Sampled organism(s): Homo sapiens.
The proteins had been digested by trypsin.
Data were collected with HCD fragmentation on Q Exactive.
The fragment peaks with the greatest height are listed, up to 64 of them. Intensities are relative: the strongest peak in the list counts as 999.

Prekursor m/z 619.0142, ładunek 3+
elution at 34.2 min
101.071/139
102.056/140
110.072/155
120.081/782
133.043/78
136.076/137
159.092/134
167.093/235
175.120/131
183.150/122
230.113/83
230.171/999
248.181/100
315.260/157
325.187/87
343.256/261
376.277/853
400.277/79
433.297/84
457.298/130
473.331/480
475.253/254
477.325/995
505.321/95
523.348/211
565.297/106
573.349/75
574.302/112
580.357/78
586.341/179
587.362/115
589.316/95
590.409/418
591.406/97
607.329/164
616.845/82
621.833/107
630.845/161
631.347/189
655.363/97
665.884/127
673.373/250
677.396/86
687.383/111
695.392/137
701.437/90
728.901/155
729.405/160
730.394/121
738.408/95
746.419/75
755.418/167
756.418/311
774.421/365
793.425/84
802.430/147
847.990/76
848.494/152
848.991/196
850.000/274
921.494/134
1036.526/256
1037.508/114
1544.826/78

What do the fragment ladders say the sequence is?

Taking the precursor at m/z 619.0142 with its charge of 3+, we get a neutral mass of 1854.021 Da.

y ladder, starting at 19.018 for water plus a proton, read from the C-terminus:
y1 376.277: +357.259 = K(+229.16)
y2 477.325: +101.048 = T
y3 590.409: +113.084 = L/I
From the end of the y ladder to the whole peptide (MH+): 1264.62 = a gap (residues unknown)

b ions, from the N-terminus, starting at a proton (1.007):
b1 343.256: +342.249 = L/I with the terminal +229.16
b2 457.298: +114.042 = N
b3 586.341: +129.043 = E
b4 673.373: +87.032 = S
b5 774.421: +101.048 = T
b6 921.494: +147.073 = F
b7 1036.526: +115.032 = D

From b 1036.526, y 590.409 and the neutral mass: 229.10 = a mass that would fit Q + T

Partial sequence: [TMT6plex]-LNESTFD<gap 229.10>LTK[TMT6plex]. L is written for L/I.

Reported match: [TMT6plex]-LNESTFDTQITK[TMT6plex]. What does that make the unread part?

229.10 = TQ (calculated 229.106)
Total: 1854.014 Da calculated, 1854.021 Da from the precursor.

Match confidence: very strong, 99%
Matched peaks: 101.071 imm. Q, 102.056 imm. E, 120.081 imm. F, 230.113 internal TQ, 230.171 intact tag, 315.260 a1+, 343.256 b1+, 376.277 y1+, 457.298 b2+, 477.325 y2+, 586.341 b3+, 590.409 y3+, 655.363 b4-H2O+, 673.373 b4+, 701.437 y4-NH3+, 756.418 b5-H2O+, 774.421 b5+, 921.494 b6+, 1036.526 b7+